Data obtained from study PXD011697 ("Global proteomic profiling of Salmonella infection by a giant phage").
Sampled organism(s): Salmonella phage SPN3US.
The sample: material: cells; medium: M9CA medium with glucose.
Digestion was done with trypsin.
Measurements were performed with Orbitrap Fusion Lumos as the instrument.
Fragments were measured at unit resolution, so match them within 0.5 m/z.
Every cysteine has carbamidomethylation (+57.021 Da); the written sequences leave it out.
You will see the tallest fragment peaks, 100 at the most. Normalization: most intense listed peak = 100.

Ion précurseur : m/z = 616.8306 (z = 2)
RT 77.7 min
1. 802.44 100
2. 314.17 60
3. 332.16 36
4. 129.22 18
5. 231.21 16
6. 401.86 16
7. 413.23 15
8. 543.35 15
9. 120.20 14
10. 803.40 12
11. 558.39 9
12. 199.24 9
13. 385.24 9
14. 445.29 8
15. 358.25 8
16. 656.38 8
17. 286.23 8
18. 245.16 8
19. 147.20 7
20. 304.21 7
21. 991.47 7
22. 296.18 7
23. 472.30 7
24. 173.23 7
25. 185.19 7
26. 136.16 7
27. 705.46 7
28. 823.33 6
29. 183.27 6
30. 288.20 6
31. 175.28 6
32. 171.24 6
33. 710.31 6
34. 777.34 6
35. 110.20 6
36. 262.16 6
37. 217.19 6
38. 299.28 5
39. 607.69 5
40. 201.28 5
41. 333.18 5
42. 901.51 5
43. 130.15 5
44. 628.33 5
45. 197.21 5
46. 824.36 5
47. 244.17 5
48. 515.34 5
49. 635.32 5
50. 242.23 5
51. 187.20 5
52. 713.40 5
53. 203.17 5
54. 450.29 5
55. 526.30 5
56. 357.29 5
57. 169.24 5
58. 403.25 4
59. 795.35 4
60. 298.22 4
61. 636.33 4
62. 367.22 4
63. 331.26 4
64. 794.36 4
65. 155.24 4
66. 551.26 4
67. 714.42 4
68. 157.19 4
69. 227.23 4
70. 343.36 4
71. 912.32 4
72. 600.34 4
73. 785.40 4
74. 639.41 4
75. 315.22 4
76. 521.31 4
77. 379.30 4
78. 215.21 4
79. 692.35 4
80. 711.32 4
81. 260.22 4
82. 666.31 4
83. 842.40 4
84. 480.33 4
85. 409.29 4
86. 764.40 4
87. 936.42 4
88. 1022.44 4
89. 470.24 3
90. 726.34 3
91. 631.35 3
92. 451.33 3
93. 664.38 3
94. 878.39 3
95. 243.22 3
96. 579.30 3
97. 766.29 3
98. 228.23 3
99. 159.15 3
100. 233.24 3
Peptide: DDTVPFLNALK
Estimated probability: 99%
Modified residues: none | Elemental formula: C56H89N13O18 | Theoretical neutral mass: 1231.6449 Da | Error: +1.5 ppm | Share of listed intensity explained: 47% | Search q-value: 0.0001 | Precursor neutral mass: 1231.647 Da | Order not shown by the fragments: none
Interpreted peaks: 120.20 is immonium F, 129.22 is y1-H2O, 147.20 is y1, 203.17 is a2, 231.21 is b2, 242.23 is y2-H2O, 260.22 is y2, 304.21 is a3, 314.17 is b3-H2O, 331.26 is y3, 332.16 is b3, 401.86 is y7^2, 403.25 is a4, 413.23 is b4-H2O, 445.29 is y4, 558.39 is y5, 705.46 is y6, 802.44 is y7, 803.40 is y7 iso1, 901.51 is y8